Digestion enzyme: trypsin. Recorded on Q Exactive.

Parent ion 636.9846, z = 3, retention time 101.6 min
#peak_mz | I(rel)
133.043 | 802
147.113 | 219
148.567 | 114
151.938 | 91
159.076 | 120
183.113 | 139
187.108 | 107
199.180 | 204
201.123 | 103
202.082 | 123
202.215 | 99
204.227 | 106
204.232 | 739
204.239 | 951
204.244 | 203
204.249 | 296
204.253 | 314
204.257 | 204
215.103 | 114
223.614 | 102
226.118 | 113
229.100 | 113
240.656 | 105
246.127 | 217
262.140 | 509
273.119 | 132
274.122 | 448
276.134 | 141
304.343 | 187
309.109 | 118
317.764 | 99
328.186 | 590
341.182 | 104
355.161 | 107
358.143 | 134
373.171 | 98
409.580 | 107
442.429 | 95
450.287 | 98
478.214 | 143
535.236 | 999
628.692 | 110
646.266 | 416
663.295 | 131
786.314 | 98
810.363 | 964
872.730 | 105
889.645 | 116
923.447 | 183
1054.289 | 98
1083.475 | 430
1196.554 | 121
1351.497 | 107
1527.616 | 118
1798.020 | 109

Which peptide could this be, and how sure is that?
  VDLINSALC(+57.02)IFQGSEDK | secure, 99%

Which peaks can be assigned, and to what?
133.04 (imm(C(cam))) | 147.11 (y1) | 187.11 (a2) | 215.10 (b2) | 262.14 (y2) | 273.12 (int(NSA)) | 328.19 (b3) | 373.17 (y3-H2O) | 478.21 (y4) | 535.24 (y5) | 646.27 (y6-NH3) | 663.30 (y6) | 810.36 (y7) | 923.45 (y8) | 1083.48 (y9) | 1196.55 (y10)

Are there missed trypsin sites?
Missed sites: 0.